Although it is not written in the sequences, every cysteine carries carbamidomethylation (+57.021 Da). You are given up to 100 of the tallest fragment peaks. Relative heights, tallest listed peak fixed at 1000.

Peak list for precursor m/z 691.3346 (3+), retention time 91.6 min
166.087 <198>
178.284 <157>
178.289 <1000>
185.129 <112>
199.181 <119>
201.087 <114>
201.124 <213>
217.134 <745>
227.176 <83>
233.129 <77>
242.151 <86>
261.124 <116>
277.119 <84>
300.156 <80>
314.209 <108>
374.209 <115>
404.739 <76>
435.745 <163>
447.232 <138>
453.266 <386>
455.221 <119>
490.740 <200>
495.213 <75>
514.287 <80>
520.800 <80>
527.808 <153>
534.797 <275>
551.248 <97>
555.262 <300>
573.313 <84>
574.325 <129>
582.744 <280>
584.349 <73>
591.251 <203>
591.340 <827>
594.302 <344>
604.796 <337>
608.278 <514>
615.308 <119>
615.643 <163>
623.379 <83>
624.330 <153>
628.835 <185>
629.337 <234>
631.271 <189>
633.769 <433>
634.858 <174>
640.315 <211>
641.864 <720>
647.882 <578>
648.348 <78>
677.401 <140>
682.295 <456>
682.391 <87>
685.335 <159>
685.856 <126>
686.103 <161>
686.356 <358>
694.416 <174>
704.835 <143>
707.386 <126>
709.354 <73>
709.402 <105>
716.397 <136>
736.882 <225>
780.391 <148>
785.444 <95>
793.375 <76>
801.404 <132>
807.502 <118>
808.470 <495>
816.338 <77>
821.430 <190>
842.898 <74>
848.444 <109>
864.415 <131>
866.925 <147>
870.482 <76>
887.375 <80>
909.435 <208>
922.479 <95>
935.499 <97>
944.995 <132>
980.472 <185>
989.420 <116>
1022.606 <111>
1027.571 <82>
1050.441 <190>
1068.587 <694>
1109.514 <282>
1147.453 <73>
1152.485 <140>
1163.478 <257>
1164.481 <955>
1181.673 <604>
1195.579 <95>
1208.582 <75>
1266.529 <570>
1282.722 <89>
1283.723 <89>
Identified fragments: 166.087 is y(1) +F; 551.248 is y(4) +QEQ; 793.375 is y(6) +EI; 864.415 is y(7) +A; 709.354 is b(6); 780.391 is b(7) +A; 909.435 is b(8) +E; 455.221 is b(8)++; 980.472 is b(9) +A; 490.740 is b(9)++; 1109.514 is b(10) +E; 555.262 is b(10)++; 1208.582 is b(11) +V; 604.796 is b(11)++; 640.315 is b(12)++ +A; 704.835 is b(13)++ +E; 277.119 is y(2)-NH3; 685.335 is precursor-H2O+++
Putative IDs:
- HEIISEAEAEVAEIQEQF	good, 90%
Precursor mass error: +3.6 ppm; Backbone bonds with an ion: 10 of 17; Protein match: DNA-directed RNA polymerase subunit beta' (rpoC, P0A8T8); Location: 651-668; Organism: Escherichia coli; Observed mass: 2070.982 Da

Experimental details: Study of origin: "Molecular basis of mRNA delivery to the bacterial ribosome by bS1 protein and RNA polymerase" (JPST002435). Source organism: Escherichia coli. The study examines how the 30S ribosomal subunit is recruited to mRNAs by ribosomal protein bS1 and RNA polymerase, combining cryo-EM, single-molecule fluorescence and whole-cell cross-linking mass spectrometry. These runs are peptide size-exclusion fractions of one cross-linked E. coli sample enriched by RNA polymerase (RpoB) pull-down, each injected once or twice. The digest was prepared with trypsin. Data were collected with HCD fragmentation on Orbitrap Fusion Lumos.